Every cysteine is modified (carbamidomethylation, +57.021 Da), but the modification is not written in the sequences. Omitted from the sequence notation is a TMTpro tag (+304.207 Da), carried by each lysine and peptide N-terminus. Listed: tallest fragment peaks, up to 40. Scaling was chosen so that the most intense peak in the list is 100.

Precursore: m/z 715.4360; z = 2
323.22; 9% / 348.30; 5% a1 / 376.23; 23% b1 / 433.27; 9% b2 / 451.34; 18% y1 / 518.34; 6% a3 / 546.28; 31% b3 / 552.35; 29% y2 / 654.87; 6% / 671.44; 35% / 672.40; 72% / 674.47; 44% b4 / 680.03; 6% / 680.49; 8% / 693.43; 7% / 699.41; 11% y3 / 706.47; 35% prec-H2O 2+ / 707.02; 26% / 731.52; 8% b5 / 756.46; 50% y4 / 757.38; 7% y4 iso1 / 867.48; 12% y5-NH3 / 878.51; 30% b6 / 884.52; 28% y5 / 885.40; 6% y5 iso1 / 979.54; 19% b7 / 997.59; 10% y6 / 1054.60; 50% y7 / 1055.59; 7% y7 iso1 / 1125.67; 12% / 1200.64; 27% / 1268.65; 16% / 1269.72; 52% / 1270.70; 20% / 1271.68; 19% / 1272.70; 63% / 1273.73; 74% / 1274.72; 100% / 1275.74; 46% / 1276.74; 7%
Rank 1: AGLQGFTK - firm, 99%
Mods: only the fixed ones
Formula: C53[13C]14H110N12[15N]4O17
Mass error: -0.8 ppm
Cleavages seen: 7 of 7
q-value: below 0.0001
Stretches of unproven order: none

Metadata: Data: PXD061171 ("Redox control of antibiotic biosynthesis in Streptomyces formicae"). Organism of origin: Streptomyces formicae. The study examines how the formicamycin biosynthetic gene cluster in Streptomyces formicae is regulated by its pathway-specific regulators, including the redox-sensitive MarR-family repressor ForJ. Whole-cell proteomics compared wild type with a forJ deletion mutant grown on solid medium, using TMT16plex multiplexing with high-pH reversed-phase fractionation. Sample details: material: whole-cell biomass; medium: SFM agar; time: 5 days growth. Proteolysis was carried out with trypsin. The mass spectrometer used was Orbitrap Eclipse, with CID as the fragmentation method. Expect fragment mass errors of up to 0.5 m/z.